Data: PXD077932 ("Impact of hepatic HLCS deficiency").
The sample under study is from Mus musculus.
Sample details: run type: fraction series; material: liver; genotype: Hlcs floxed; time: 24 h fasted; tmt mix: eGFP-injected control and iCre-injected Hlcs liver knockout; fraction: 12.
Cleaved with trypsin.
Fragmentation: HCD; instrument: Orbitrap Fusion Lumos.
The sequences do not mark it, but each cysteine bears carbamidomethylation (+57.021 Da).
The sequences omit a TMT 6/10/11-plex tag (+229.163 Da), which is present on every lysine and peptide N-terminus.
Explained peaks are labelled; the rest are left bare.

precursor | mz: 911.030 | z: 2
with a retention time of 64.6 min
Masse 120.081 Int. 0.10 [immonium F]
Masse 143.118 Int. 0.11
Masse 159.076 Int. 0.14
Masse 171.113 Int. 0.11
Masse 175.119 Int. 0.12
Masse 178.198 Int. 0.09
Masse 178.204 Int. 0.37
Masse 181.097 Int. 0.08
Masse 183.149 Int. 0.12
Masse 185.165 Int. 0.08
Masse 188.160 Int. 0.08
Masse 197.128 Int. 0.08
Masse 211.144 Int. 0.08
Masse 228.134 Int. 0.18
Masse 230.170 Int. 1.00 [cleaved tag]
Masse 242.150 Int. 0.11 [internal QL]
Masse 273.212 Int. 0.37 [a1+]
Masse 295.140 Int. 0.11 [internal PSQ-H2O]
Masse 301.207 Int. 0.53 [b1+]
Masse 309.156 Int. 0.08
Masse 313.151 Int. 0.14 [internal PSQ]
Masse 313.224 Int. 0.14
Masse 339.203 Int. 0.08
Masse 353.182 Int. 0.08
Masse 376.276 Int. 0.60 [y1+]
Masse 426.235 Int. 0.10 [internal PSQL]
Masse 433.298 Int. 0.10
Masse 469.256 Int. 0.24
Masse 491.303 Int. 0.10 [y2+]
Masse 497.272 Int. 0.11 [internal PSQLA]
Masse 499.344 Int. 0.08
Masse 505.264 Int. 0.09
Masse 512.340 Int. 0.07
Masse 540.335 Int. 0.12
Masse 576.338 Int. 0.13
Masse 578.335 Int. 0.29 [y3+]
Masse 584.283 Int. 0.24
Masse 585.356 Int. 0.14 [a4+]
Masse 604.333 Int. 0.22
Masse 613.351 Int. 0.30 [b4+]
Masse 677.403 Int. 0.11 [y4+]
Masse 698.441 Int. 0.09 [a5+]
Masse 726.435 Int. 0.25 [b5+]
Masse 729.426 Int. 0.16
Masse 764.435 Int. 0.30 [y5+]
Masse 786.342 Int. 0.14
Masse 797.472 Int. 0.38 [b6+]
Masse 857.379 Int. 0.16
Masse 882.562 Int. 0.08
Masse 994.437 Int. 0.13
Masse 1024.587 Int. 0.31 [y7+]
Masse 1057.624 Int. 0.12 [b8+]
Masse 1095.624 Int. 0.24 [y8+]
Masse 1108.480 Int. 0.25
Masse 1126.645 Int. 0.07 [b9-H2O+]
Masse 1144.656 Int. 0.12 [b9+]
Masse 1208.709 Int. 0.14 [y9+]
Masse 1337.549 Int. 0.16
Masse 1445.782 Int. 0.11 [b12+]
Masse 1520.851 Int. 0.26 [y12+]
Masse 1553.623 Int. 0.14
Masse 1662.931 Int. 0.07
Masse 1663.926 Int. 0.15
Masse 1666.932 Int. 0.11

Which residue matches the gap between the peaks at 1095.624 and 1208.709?
Peak-to-peak difference 113.085; matches leucine or isoleucine (L/I), residue mass 113.084.

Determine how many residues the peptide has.
Number of residues: 13.

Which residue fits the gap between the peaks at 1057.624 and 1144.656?
Observed difference: 87.032. Matching residue: serine (S). Residue mass: 87.032.

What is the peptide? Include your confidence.
APSQLALFSVSDK
Estimated probability: 99%